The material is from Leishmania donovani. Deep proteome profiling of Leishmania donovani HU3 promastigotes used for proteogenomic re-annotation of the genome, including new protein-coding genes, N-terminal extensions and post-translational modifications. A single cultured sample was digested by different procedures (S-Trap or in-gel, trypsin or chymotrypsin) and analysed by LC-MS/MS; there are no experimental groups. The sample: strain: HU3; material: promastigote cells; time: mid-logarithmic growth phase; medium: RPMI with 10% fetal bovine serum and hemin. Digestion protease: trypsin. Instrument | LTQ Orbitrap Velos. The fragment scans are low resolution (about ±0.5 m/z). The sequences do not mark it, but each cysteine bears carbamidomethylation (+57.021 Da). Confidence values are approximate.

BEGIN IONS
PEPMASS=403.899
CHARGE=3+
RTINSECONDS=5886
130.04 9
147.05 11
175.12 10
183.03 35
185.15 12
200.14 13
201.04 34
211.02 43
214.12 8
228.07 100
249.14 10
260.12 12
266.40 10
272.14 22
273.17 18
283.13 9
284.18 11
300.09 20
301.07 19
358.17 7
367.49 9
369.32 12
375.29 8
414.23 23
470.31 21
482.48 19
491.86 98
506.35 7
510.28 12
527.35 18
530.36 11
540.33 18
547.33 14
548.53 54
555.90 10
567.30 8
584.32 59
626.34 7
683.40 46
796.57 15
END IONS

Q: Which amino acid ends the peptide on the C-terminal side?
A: Lysine (K)

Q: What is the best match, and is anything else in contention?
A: INWIVNSVHK
Certainty: 0.99

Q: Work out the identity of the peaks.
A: 147.05 = y1, 284.18 = y2, 470.31 = y4, 584.32 = y5, 683.40 = y6, 796.57 = y7, 266.40 = y7(3+), 491.86 = y8(2+), 548.53 = y9(2+), 228.07 = b2, 414.23 = b3, 527.35 = b4, 626.34 = b5, 567.30 = y5-NH3, 510.28 = b4-NH3, 200.14 = a2

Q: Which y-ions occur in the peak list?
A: y1, y2, y4, y5, y6, y7, y8 and y9.

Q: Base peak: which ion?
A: m/z: 228.07 | Ion: b2 | Description: the first 2 residues (IN), charge 1+

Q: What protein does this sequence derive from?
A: Ribosomal protein L15 (CGC20_0090, E9BMB4), residues 148 to 157 (other genes whose proteins hold it: 1).